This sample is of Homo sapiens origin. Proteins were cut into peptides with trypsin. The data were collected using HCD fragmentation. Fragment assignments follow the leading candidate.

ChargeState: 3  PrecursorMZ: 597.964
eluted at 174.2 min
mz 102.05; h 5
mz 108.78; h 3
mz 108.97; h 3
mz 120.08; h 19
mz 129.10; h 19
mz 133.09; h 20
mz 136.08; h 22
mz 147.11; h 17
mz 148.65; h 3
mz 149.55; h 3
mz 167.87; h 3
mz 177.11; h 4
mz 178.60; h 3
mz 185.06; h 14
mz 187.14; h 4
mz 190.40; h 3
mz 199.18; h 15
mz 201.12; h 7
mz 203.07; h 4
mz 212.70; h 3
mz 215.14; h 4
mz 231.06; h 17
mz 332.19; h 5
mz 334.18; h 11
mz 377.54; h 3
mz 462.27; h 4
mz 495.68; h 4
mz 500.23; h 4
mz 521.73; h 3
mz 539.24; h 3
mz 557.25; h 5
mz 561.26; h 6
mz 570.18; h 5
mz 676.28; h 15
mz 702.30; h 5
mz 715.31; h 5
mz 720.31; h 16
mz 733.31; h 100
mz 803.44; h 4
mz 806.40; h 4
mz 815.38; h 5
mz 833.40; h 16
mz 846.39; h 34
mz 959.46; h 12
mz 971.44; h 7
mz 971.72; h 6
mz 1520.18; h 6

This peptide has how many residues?
The peptide has 17 residues.

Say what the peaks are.
147.11 y(1), 332.19 y(3), 561.26 y(5), 676.28 y(6), 733.31 y(7), 846.39 y(8), 959.46 y(9), 231.06 b(2), 500.23 b(5), 557.25 b(6), 720.31 b(7), 833.40 b(8), 129.10 y(1)-H2O, 201.12 y(2)-NH3, 715.31 y(7)-H2O, 539.24 b(6)-H2O, 702.30 b(7)-H2O, 815.38 b(8)-H2O, 203.07 a(2), 136.08 imm. Y

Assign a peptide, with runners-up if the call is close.
1) N[Deamidated]DLGVGYLLIGDNDNAK, probability 0.99

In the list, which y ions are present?
y1, y3, y5, y6, y7, y8 and y9.

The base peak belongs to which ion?
What appears at m/z 733.31 is y(7), namely the last 7 residues (GDNDNAK), charge 1+.

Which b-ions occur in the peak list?
b2, b5, b6, b7 and b8.